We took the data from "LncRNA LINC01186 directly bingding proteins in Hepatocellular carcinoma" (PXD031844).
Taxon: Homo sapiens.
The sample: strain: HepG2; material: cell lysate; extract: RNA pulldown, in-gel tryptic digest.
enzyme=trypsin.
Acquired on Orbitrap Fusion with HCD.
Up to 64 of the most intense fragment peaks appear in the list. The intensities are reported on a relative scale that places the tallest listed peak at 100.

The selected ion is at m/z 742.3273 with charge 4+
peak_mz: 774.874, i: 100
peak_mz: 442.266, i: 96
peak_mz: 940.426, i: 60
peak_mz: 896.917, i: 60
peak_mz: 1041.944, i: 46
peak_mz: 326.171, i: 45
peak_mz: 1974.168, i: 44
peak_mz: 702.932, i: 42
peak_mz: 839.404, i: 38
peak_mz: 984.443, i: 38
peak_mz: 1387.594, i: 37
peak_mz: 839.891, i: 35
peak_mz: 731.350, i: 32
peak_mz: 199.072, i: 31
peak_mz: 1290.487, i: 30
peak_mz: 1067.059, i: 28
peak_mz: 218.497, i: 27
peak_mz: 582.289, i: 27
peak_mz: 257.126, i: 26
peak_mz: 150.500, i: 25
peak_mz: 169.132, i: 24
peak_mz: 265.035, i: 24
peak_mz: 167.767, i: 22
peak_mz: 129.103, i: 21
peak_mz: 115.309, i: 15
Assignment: QQPVESSEDSSDESDSSSEEEKKPPTK [probable, 90%]
Modifications: none | Formula: C118H188N32O57 | Calculated monoisotopic mass: 2965.2796 Da | Share of listed intensity explained: 52% | Bonds covered: 8 of 26 | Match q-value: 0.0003 | Observed mass: 2965.280 Da | Order not fixed by the main ion series: P3-E5, S6-S10, D15-K23, P24-K27
Peak annotations: 774.874 y14²⁺, 442.266 y4, 940.426 y17²⁺, 896.917 y16²⁺, 326.171 int(PVE), 839.404 y15²⁺, 731.350 y13²⁺, 582.289 b5, 257.126 b2, 129.103 y1-H2O